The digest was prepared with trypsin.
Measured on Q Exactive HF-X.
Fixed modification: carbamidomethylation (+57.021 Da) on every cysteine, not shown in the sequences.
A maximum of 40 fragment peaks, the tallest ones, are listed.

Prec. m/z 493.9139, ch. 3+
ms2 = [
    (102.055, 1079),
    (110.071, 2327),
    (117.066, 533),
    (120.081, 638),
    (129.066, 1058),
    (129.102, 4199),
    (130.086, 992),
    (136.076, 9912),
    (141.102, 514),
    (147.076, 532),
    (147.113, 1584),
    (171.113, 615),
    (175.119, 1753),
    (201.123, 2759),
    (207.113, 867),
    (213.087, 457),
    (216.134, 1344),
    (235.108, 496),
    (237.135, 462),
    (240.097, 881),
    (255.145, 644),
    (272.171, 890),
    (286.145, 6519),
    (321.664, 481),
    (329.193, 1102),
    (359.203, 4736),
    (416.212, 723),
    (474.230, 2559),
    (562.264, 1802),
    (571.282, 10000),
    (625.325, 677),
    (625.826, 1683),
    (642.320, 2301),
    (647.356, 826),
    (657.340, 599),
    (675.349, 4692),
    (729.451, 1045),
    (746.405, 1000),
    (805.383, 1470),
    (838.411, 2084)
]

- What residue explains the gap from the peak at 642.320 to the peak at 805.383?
  Gap: 163.063 | Match: tyrosine (Y) | Residue mass: 163.063

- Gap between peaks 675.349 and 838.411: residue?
  Spacing 163.062 -> tyrosine (Y), residue mass 163.063.

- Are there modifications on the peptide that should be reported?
  No, nothing to report.

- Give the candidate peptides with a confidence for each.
  * KMTGSGIYAPDSPR - confident

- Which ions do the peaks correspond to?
  136.08	imm(Y)
171.11	GI internal
175.12	y(1)
207.11	YA-CO internal
213.09	PD internal
235.11	YA internal
255.15	y(2)-NH3
272.17	y(2)
286.15	y(5)(2+)
321.66	y(6)(2+)
359.20	y(3)
474.23	y(4)
562.26	b(6)
571.28	y(5)
642.32	y(6)
647.36	a(7)
657.34	b(7)-H2O
675.35	b(7)
805.38	y(7)
838.41	b(8)

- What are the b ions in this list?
  b6, b7 and b8.